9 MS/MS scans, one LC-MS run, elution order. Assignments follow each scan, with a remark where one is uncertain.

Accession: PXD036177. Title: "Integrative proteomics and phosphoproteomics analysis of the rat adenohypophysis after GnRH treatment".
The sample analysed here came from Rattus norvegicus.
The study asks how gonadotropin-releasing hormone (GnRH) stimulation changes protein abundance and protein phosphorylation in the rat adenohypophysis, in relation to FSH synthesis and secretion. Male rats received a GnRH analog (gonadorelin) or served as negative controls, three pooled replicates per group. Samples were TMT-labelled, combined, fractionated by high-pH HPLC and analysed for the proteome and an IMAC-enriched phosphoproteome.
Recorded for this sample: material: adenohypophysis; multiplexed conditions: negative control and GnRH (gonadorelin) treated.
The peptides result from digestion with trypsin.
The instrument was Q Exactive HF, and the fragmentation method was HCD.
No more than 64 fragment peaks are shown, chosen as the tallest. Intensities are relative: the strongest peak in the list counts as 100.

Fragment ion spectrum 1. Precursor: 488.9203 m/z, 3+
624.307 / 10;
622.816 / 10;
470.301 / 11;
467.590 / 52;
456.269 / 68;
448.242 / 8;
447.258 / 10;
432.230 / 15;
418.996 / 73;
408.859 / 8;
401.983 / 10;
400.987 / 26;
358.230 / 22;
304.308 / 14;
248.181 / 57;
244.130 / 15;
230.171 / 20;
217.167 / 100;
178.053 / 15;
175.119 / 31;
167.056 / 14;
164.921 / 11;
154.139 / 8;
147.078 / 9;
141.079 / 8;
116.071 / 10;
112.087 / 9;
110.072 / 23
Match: none found

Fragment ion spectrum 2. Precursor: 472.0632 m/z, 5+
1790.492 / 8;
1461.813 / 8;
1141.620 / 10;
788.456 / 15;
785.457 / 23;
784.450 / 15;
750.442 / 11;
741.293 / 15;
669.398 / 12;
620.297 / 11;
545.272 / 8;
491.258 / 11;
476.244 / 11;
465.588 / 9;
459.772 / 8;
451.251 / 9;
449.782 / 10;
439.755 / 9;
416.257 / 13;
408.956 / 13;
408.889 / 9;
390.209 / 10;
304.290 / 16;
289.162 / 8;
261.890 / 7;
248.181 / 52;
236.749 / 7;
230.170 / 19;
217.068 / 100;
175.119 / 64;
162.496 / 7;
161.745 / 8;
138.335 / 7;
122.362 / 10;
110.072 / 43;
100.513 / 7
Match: not identified

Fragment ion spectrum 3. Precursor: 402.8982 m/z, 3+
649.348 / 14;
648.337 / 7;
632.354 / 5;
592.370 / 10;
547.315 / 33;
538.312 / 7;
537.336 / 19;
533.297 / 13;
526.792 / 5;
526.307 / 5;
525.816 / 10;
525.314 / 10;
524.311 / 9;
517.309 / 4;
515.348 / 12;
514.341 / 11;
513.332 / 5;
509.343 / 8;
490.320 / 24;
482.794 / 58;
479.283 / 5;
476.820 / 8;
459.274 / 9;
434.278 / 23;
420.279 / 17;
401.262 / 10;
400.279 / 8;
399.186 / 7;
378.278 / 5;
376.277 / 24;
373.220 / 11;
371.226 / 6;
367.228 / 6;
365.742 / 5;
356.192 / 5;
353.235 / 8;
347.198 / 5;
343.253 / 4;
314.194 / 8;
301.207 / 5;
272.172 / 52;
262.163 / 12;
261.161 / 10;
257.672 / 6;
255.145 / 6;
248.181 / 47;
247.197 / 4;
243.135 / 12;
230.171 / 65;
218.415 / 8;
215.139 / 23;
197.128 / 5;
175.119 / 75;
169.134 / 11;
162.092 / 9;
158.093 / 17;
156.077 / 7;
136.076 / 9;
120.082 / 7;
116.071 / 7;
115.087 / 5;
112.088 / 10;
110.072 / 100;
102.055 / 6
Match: (tmt)-IGHPVSDPR
P(correct): 0.60
Labelled peaks:
110.072: immonium H
112.088: immonium R-NH3
158.093: y1-NH3
175.119: y1
230.171: whole tag
255.145: y2-NH3
272.172: y2
343.253: b1
367.228: b5++
399.186: internal-PVSD
400.279: b2
509.343: a3
537.336: b3

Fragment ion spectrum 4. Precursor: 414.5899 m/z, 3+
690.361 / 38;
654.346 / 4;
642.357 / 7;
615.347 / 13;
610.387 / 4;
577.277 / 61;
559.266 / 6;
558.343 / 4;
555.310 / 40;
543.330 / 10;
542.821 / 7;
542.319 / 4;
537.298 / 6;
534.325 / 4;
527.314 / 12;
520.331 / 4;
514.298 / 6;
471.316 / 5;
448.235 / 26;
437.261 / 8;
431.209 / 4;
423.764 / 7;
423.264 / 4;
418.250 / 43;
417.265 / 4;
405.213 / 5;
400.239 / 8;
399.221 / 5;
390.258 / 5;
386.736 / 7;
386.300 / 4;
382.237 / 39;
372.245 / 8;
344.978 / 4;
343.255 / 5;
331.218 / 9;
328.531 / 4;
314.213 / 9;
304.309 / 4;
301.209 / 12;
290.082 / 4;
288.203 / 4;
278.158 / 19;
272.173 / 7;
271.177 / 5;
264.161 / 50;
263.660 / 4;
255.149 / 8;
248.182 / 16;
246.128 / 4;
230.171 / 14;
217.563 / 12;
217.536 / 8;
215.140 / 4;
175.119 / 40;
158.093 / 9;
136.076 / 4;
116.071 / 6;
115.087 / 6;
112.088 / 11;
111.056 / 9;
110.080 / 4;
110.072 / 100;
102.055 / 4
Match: (tmt)-QIRTPLER
P(correct): 0.35
Lower-ranked matches: (tmt)-AAVRPITER 0.25
The fragments do not clearly separate these candidates.
Labelled peaks (best match):
102.055: immonium E
112.088: immonium R-NH3
158.093: y1-NH3
175.119: y1
230.171: whole tag
314.213: b3++
471.316: b2
514.298: y4
534.325: b7++
610.387: b3-NH3
615.347: y5

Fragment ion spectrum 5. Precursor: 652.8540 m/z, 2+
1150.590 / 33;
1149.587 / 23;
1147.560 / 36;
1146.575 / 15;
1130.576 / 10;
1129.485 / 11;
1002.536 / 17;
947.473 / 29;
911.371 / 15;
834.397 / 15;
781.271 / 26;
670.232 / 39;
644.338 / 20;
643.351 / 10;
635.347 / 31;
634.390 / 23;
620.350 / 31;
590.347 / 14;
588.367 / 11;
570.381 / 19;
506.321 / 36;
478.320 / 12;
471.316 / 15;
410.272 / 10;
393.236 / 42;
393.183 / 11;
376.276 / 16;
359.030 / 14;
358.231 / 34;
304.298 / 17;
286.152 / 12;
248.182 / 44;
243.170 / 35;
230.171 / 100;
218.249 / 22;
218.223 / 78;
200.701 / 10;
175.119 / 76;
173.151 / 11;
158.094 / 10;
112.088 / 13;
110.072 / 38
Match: (tmt)-QLVSNC(cam)AQR
P(correct): 0.75
Labelled peaks:
112.088: immonium R-NH3
158.094: y1-NH3
175.119: y1
230.171: whole tag
286.152: y2-NH3
358.231: b1
471.316: b2
570.381: b3
644.338: p-NH3++
834.397: y7
947.473: y8
1002.536: b7
1130.576: b8

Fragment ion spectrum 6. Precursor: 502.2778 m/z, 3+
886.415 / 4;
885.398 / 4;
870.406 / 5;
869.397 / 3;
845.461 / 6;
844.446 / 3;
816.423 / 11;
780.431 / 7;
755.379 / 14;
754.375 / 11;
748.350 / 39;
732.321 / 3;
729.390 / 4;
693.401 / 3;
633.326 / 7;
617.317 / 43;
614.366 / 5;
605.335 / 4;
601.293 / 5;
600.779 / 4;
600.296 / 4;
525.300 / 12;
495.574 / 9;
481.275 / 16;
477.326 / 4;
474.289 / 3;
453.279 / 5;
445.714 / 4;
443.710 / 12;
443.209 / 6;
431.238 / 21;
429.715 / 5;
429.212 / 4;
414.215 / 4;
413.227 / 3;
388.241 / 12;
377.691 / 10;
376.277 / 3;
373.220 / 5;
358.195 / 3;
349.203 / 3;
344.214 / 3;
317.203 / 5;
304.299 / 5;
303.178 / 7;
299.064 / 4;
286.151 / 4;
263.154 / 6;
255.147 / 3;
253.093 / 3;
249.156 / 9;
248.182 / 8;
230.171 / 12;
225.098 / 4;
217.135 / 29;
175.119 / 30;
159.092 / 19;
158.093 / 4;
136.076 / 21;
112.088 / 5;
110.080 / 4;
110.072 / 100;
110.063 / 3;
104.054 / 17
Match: (tmt)-GGHPFSSETK(tmt)
P(correct): 0.65
Labelled peaks:
110.072: immonium H
230.171: whole tag
344.214: b2
376.277: y1
453.279: a3
477.326: y2
481.275: b3
693.401: y4
780.431: y5
Likely co-fragmented peptide: (tmt)-SANMDHWQQR, 3+, precursor 501.24. Ions: y1 175.119, y2 303.178, b2 388.241, y3 431.238, y4 617.317, b4 633.326, b5 748.350, y5 754.375

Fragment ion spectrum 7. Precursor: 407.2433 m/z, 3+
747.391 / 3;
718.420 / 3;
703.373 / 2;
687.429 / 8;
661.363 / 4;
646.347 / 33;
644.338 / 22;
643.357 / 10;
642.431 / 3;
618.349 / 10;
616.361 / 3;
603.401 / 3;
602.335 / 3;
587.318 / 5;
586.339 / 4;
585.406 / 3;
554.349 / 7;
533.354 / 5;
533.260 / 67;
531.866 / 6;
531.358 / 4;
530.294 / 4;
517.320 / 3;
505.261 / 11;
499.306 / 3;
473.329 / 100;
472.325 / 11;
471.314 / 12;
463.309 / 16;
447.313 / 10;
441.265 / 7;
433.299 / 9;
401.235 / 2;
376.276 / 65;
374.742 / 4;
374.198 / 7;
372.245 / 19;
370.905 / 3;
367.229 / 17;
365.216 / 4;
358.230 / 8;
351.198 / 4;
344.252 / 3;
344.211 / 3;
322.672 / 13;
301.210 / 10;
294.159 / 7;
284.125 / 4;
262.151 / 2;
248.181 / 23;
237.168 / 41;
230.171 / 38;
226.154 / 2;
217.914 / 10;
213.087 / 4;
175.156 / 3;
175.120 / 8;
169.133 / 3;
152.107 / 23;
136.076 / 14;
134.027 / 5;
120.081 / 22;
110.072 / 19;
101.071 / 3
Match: no confident match

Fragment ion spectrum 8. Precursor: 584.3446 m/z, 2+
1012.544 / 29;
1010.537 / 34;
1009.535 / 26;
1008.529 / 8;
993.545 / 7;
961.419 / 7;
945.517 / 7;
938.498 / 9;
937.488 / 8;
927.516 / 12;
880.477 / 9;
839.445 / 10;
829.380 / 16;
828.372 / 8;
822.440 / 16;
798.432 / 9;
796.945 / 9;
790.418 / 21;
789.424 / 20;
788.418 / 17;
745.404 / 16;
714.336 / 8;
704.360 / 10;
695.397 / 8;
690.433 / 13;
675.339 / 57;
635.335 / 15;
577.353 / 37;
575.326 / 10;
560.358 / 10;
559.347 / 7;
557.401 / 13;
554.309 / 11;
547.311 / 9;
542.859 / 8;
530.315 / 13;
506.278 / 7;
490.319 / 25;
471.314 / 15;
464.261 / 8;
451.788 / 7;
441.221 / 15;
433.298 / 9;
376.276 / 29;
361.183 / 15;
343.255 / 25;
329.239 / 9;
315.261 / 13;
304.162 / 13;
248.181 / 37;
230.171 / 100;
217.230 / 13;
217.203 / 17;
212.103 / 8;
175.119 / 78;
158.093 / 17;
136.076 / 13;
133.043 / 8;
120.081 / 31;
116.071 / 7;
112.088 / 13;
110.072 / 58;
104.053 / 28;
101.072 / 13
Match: (tmt)-VMVYSALR
P(correct): 0.50
Labelled peaks:
104.053: immonium M
112.088: immonium R-NH3
136.076: immonium Y
158.093: y1-NH3
175.119: y1
230.171: whole tag
329.239: b1
559.347: b3
839.445: y7
880.477: b6
Likely co-fragmented peptide: (tmt)-LC(cam)GDLMNC(cam)LHER, 3+, precursor 582.95. Ions: y2 304.162, y3 441.221, y5 714.336, b5 788.418, y6 828.372

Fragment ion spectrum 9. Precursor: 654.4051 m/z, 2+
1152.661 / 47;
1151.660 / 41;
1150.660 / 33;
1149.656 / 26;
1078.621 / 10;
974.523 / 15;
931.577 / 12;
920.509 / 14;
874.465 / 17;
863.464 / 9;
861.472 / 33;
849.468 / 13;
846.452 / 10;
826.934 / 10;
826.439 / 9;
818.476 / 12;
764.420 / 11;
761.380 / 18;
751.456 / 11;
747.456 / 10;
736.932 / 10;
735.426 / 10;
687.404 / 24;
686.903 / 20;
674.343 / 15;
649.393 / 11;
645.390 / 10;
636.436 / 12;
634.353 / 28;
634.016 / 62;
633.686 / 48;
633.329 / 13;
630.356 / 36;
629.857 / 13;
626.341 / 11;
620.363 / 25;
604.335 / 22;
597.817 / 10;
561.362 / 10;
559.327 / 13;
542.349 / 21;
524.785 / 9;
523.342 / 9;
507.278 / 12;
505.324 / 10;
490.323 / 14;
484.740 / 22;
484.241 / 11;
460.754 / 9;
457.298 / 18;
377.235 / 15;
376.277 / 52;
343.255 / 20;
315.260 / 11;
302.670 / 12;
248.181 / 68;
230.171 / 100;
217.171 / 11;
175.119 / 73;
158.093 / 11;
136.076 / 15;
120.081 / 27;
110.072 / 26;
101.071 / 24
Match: (tmt)-FLALEEK(tmt)
P(correct): 0.85
Mods: a TMT 6/10/11-plex tag on the N-terminus and a TMT 6/10/11-plex tag on K7
Chemical formula: C56[13C]8H104N10[15N]2O16
Mass error: +4.1 ppm
Order not fixed by the main ion series: none
Labelled peaks:
120.081: immonium F
230.171: whole tag
376.277: y1
377.235: b1
490.323: b2
505.324: y2
561.362: b3
634.353: y3
645.390: p-H2O++
747.456: y4
818.476: y5
931.577: y6